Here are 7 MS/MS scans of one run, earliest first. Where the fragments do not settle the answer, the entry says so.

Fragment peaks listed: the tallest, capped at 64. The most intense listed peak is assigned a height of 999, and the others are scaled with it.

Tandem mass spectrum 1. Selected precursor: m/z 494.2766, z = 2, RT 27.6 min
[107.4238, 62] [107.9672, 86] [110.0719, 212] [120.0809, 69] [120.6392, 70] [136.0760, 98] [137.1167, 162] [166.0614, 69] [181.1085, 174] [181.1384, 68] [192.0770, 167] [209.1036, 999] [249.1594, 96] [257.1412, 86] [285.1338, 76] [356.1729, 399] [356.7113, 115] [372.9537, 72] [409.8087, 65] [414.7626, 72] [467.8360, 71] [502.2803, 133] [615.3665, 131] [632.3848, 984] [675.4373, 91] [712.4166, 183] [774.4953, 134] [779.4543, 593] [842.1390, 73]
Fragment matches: 110.07: immonium H, 120.08: immonium F, 181.11: a2, 181.14: y1, 209.10: b2, 257.14: internal-HF-CO, 285.13: internal-HF, 356.17: b3, 632.38: y6, 779.45: y7
Suggested sequence: AHFPGPVTR[+6.0201]
How sure: about even

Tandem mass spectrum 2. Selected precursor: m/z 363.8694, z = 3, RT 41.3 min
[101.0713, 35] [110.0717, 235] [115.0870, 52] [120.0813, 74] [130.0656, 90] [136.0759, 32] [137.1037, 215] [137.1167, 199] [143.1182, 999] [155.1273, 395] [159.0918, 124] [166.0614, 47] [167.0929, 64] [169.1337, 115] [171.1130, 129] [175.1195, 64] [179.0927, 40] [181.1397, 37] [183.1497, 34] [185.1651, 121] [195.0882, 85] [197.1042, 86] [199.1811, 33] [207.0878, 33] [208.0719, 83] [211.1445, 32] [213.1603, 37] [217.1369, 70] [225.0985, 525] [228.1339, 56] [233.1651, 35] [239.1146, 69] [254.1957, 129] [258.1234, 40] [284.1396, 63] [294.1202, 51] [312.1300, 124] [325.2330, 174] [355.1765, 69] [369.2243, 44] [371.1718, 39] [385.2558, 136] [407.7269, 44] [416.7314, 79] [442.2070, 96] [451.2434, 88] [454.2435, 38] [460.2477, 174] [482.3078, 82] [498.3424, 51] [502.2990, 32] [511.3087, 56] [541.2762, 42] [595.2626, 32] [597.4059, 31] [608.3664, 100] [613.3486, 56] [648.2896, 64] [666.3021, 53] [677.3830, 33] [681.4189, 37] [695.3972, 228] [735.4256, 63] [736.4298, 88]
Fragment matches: 110.07: immonium H, 137.12: y1-H2O, 143.12: a2, 155.13: y1, 159.09: immonium W, 171.11: b2, 197.10: internal-SH-CO, 207.09: internal-SH-H2O, 225.10: internal-SH, 254.20: y2, 258.12: internal-WA, 284.14: internal-PW, 294.12: internal-SHS-H2O, 312.13: internal-SHS, 325.23: y3, 355.18: internal-PWA, 371.17: internal-SPW, 407.73: y7-H2O 2+, 416.73: y7 2+, 442.21: internal-SPWA, 451.24: y8-H2O 2+, 454.24: internal-PWAV, 460.25: y8 2+, 511.31: y4, 608.37: y5, 677.38: y6-H2O, 695.40: y6
Suggested sequence: GLSHSPWAVK[+8.0142]
How sure: almost certain
Monoisotopic mass: 1088.5858 Da
Mass error: +0.5 ppm
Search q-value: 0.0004

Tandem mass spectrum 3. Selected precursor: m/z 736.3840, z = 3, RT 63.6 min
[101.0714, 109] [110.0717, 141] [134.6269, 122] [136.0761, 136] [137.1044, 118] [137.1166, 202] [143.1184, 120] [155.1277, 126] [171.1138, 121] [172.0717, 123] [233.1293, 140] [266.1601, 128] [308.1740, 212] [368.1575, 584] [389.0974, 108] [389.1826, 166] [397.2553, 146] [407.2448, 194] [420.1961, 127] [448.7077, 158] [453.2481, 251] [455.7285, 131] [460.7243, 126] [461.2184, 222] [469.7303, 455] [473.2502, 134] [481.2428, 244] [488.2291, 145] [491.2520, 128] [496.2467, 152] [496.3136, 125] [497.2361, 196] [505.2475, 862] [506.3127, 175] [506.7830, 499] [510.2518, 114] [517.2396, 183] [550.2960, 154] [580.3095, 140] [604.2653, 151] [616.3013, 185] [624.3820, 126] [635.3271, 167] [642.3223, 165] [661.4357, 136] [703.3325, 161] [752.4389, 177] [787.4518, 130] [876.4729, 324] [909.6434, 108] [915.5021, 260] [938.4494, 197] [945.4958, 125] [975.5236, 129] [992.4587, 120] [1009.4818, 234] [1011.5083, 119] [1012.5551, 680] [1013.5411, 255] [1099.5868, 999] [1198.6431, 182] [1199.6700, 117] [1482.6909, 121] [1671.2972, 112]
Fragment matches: 101.07: immonium Q, 110.07: immonium H, 136.08: immonium Y, 137.12: y1-H2O, 143.12: a2, 155.13: y1, 171.11: b2, 172.07: internal-GN, 266.16: y2-H2O, 308.17: b3, 389.18: internal-PYQ, 397.26: y3, 407.24: b4, 460.72: b9-H2O 2+, 461.22: b9-NH3 2+, 469.73: b9 2+, 496.25: b10-H2O 2+, 496.31: y4, 505.25: b10 2+, 506.31: b5, 506.78: y8 2+, 517.24: internal-PYQQ, 550.30: y9 2+, 624.38: y5, 635.33: b6-H2O, 752.44: y6, 915.50: y7, 938.45: b9, 945.50: b10-CH4SO, 992.46: b10-NH3, 1009.48: b10, 1012.56: y8, 1099.59: y9, 1198.64: y10
Suggested sequence: LGHVVM[+15.9949]GNNAVSPYQQVIEK[+8.0142]
How sure: almost certain
Monoisotopic mass: 2206.1296 Da
Mass error: +0.3 ppm
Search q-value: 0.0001

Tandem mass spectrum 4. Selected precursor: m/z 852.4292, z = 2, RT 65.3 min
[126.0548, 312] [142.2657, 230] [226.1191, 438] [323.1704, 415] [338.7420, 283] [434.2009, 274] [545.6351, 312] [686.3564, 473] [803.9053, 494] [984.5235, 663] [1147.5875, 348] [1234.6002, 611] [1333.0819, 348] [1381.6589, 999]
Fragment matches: 226.12: internal-PQ, 323.17: b3, 686.36: y7, 803.91: y15 2+, 984.52: y10, 1147.59: y11, 1234.60: y12, 1381.66: y13
Suggested sequence: PPQFSYGLQTQAGGPR
How sure: highly likely
Monoisotopic mass: 1702.8427 Da
Mass error: +0.7 ppm
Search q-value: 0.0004

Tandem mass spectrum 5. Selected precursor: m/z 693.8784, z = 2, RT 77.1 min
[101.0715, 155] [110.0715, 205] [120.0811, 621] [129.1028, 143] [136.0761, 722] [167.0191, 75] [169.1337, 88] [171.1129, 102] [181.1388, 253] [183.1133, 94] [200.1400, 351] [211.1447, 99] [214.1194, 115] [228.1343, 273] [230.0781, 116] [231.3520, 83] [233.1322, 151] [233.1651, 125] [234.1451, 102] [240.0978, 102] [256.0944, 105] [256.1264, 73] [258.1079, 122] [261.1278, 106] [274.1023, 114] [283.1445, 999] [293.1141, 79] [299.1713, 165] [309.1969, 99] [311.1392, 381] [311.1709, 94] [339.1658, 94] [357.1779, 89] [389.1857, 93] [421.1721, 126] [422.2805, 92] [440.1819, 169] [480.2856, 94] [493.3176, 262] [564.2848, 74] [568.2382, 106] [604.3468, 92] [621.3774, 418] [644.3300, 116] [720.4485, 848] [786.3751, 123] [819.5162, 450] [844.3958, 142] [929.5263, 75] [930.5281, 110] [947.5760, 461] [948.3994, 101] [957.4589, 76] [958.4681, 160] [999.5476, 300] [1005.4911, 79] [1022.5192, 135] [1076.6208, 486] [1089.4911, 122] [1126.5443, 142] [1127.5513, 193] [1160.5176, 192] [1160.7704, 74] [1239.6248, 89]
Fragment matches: 101.07: immonium Q, 120.08: immonium F, 136.08: immonium Y, 181.14: y1, 200.14: internal-QV-CO, 228.13: internal-QV, 240.10: internal-EQ-H2O, 258.11: internal-EQ, 283.14: a2, 293.11: internal-YE, 299.17: internal-VQA, 309.20: y2, 311.14: b2, 339.17: internal-EQV-H2O, 357.18: internal-EQV, 421.17: internal-YEQ, 422.28: y3, 440.18: b3, 493.32: y4, 568.24: b4, 604.35: y5-NH3, 621.38: y5, 720.45: y6, 819.52: y7, 947.58: y8, 1076.62: y9
Suggested sequence: FYEQVVQAIQR[+6.0201]
How sure: almost certain
Monoisotopic mass: 1385.7399 Da
Mass error: +1.7 ppm
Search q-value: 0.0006

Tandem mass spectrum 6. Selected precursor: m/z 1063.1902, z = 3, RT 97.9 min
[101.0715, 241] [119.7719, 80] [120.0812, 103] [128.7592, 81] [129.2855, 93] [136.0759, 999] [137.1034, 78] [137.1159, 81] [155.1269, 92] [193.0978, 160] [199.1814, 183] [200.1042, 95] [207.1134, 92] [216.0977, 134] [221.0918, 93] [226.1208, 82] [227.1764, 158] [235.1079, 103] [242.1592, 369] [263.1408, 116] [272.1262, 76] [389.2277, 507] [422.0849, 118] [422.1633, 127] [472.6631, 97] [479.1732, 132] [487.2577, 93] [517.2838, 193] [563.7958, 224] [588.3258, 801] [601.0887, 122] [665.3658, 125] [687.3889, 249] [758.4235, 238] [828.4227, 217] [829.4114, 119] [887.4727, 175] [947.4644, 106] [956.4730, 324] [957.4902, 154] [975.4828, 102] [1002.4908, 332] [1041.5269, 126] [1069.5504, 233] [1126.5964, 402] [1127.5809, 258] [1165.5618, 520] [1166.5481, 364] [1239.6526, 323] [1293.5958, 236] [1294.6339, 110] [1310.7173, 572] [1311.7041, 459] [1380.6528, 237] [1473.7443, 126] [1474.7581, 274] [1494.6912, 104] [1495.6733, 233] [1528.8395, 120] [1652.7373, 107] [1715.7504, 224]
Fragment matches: 101.07: immonium Q, 120.08: immonium F, 136.08: immonium Y, 137.12: y1-H2O, 155.13: y1, 193.10: internal-YG-CO, 199.18: a2, 200.10: internal-AQ, 207.11: internal-AY-CO, 216.10: internal-SQ, 221.09: internal-YG, 227.18: b2, 235.11: internal-AY, 242.16: y2, 389.23: y3, 422.16: internal-GYNS, 479.17: internal-YDEA, 517.28: y4, 563.80: b10 2+, 588.33: y5, 665.37: b6, 687.39: y6, 758.42: y7, 828.42: b7, 887.47: y8, 956.47: b8, 1002.49: y9, 1069.55: b9, 1126.60: b10, 1165.56: y10, 1239.65: b11, 1293.60: y11, 1310.72: b12, 1380.65: y12, 1473.74: b13, 1494.69: y13
Suggested sequence: LLAETHYQLGLAYGYNSQYDEAVAQFSK[+8.0142]
How sure: almost certain
Monoisotopic mass: 3186.5389 Da
Mass error: +3.1 ppm
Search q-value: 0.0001

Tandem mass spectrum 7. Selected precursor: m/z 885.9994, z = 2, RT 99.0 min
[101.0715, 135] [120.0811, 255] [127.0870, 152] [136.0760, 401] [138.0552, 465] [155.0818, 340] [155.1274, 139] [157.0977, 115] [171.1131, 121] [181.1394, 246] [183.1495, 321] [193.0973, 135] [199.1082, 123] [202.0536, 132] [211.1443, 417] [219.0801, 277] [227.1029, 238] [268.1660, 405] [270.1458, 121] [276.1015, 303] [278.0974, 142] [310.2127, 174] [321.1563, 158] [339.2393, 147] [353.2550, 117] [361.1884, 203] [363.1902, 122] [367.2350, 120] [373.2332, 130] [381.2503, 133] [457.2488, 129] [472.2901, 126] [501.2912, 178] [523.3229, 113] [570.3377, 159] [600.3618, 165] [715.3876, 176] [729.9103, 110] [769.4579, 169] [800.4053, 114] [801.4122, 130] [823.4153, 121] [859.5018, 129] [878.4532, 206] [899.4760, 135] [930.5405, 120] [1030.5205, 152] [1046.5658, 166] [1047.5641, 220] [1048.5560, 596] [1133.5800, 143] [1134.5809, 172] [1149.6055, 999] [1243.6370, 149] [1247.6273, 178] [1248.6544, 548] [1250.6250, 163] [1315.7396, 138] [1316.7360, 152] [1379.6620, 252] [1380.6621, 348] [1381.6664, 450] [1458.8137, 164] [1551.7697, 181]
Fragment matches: 101.07: immonium Q, 120.08: immonium F, 136.08: immonium Y, 155.13: y1, 268.17: internal-LGP, 310.21: internal-PLV, 367.24: internal-GPLV, 373.23: y3, 381.25: internal-LGPL, 501.29: y4, 523.32: b6, 600.36: y5, 715.39: y6, 729.91: y13 2+, 878.45: y7, 1048.56: y9, 1149.61: y10, 1458.81: y13
Suggested sequence: AALGPLVTGLYDVQAFK[+8.0142]
How sure: almost certain
Monoisotopic mass: 1769.9807 Da
Mass error: +2.0 ppm
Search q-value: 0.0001

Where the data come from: The sample comes from Homo sapiens. Experimental condition: strain: SNU-1; material: cells; health: stomach cancer; fraction: fraction 7. The proteins underwent trypsin digestion. Instrument and fragmentation method: Q Exactive, HCD.